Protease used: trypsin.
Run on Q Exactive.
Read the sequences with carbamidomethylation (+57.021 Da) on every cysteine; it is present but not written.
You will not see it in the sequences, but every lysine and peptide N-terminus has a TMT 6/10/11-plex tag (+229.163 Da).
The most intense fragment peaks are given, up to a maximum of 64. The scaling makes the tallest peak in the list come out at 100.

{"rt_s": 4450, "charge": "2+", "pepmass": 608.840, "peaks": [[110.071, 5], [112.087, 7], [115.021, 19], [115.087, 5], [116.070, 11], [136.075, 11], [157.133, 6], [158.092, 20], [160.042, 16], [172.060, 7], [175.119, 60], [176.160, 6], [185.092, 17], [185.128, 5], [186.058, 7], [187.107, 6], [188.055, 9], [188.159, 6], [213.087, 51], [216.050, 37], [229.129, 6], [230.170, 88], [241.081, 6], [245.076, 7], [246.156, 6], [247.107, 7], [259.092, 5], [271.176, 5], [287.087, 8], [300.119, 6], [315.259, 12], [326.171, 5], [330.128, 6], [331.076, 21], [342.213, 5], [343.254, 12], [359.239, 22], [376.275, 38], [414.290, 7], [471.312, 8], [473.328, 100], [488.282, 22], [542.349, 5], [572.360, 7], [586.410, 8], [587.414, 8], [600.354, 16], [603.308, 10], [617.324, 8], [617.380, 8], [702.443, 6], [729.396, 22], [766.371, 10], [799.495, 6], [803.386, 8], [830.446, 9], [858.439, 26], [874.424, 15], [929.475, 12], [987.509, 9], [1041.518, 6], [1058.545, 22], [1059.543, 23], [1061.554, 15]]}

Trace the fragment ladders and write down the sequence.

Precursor m/z 608.840, charge 2+, neutral mass 1215.665 Da.

For the y series, read from the C-terminus and start from water plus a proton (19.018):
y1 175.119: +156.101 = R
y3 359.239: +184.120 = a gap consistent with A + L/I
y4 488.282: +129.043 = E
y5 617.324: +129.042 = E
y 803.386: +186.062 = a gap consistent with W, or A + D, or E + G
y 874.424: +71.038 = A
The whole peptide (MH+) lies 342.25 above the last y ion, matching L/I with the terminal +229.16

In the b series, reading runs from the N-terminus and begins at a proton (1.007):
b1 343.254: +342.247 = L/I with the terminal +229.16
b2 414.290: +71.036 = A
b3 471.312: +57.022 = G
b4 600.354: +129.042 = E
b5 729.396: +129.042 = E
b6 858.439: +129.043 = E
b7 929.475: +71.036 = A
Delta mass, final b ion to full peptide (MH+ minus water): 269.19 = a gap consistent with L/I + R

Given the precursor mass, the b ion at 929.475 and the y ion at 175.119 break bonds that are 113.09 apart: L/I

So the match is LAGEEEALR, and its mass works out to 1215.666 Da. Caveat: nothing in these steps tells L from I.

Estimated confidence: very high
Fragment ions:
m/z 175.12: y1+
m/z 359.24: y3+
m/z 488.28: y4+
m/z 617.32: y5+
m/z 803.39: y7+
m/z 874.42: y8+
m/z 343.25: b1+
m/z 414.29: b2+
m/z 471.31: b3+
m/z 600.35: b4+
m/z 729.40: b5+
m/z 858.44: b6+
m/z 929.48: b7+
m/z 158.09: y1-NH3+
m/z 271.18: y2-NH3+
m/z 342.21: y3-NH3+
m/z 315.26: a1+
m/z 572.36: a4+
m/z 830.45: a6+
m/z 330.13: int(EEA)
m/z 112.09: immonium R-NH3
m/z 230.17: whole tag